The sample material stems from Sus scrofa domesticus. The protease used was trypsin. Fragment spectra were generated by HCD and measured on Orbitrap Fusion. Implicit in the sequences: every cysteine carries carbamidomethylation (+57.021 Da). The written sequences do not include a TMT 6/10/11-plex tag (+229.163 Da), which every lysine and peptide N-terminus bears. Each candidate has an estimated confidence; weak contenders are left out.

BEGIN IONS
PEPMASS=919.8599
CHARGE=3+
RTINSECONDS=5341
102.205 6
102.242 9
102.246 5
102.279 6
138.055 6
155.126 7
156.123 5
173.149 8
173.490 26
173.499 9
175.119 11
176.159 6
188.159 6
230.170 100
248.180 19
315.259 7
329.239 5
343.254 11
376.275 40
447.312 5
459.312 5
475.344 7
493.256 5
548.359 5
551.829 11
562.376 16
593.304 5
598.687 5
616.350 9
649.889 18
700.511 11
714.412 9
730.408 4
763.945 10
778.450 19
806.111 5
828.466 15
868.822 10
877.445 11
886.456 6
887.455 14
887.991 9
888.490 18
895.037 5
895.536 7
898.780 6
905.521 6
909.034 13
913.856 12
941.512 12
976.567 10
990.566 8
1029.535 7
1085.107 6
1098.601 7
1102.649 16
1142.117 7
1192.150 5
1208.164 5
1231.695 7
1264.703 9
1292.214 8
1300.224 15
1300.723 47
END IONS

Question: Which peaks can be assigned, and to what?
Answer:
- 376.275: y1 +K
- 475.344: y2 +V
- 562.376: y3 +S
- 778.450: y5 +SE
- 941.512: y6 +Y
- 649.889: y7++ +K
- 714.412: y8++ +E
- 763.945: y9++ +V
- 828.466: y10++ +E
- 1029.535: y14++
- 1208.164: y15++ +K
- 343.254: b1 +L
- 700.511: b2 +K
- 1102.649: b6
- 551.829: b6++
- 1231.695: b7 +E
- 616.350: b7++
- 730.408: b9++ +VE
- 909.034: b10++ +K
- 990.566: b11++ +Y
- 1098.601: b13++ +SE
- 1142.117: b14++ +S
- 315.259: a1
- 913.856: prec-H2O+++
- 230.170: intact tag

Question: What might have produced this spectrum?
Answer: {"LKGTEDEVEKYSESVK": "99%"}

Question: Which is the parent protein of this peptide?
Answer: Tropomyosin 2 (TPM2, A0A8D0ZN20), residues 125 to 140 (not unique: other genes encoding it, 1).

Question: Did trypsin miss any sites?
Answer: 2: after K2 and K10.